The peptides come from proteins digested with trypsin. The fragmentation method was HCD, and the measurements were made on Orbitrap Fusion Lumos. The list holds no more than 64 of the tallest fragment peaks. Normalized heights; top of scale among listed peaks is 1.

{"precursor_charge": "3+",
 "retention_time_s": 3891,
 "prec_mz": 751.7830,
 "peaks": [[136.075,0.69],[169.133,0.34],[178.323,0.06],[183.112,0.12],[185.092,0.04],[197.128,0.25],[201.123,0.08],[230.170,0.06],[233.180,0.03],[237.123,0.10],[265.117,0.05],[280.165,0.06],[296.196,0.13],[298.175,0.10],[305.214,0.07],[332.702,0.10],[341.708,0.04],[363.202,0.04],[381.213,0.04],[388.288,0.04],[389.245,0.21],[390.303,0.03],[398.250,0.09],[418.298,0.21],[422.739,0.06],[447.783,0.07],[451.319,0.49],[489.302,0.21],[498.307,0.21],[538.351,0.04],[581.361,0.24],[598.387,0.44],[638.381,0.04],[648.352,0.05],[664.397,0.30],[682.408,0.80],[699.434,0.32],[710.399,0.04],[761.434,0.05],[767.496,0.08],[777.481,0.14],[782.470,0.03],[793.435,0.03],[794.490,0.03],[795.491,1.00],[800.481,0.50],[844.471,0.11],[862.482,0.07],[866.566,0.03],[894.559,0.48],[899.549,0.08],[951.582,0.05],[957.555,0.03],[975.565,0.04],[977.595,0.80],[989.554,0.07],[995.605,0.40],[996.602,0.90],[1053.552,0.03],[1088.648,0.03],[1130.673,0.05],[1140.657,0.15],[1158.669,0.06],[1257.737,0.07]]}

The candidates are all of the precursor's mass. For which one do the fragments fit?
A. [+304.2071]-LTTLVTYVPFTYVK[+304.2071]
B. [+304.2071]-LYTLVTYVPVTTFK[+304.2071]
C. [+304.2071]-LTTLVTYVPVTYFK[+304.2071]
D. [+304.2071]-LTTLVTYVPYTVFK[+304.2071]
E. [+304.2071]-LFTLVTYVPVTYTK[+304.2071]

(B)

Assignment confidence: 99%
Explained peaks: 136.075 -> Imm-Y | 169.133 -> internal-VP-CO | 183.112 -> internal-VT-H2O | 197.128 -> internal-VP | 201.123 -> internal-VT | 237.123 -> internal-YT-CO | 265.117 -> internal-YT | 280.165 -> internal-PVT-H2O | 296.196 -> internal-VPV | 298.175 -> internal-PVT | 305.214 -> tag ion | 341.708 -> y3-NH3++ | 390.303 -> a1 | 418.298 -> b1 | 451.319 -> y1 | 581.361 -> b2 | 598.387 -> y2 | 664.397 -> b3-H2O | 682.408 -> b3 | 699.434 -> y3 | 767.496 -> a4 | 777.481 -> b4-H2O | 782.470 -> y4-H2O | 795.491 -> b4 | 800.481 -> y4 | 866.566 -> a5 | 894.559 -> b5 | 899.549 -> y5 | 977.595 -> b6-H2O | 995.605 -> b6 | 996.602 -> y6 | 1130.673 -> a7 | 1140.657 -> b7-H2O | 1158.669 -> b7 | 1257.737 -> b8